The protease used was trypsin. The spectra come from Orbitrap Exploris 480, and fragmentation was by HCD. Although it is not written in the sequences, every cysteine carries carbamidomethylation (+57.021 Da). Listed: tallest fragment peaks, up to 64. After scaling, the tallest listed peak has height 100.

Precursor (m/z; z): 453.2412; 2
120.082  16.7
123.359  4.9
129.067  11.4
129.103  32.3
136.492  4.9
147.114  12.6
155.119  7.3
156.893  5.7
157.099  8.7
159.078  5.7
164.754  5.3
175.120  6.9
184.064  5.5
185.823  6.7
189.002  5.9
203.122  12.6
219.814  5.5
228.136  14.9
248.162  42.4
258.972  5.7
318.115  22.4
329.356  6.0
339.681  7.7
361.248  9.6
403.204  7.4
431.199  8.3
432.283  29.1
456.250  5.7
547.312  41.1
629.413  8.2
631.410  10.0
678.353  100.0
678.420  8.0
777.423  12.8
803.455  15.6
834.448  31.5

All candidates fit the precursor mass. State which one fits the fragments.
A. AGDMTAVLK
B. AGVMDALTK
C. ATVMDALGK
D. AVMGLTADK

B
A count of matched b and y ions gives 4 for A, 11 for B, 3 for C and 3 for D.

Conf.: 0.99
Interpreted peaks: 129.067 (b2), 129.103 (y1-H2O), 147.114 (y1), 157.099 (int(GV)), 228.136 (b3), 248.162 (y2), 318.115 (int(MDA)), 339.681 (y6²⁺), 361.248 (y3), 431.199 (int(MDAL)), 432.283 (y4), 547.312 (y5), 678.353 (y6), 777.423 (y7), 834.448 (y8)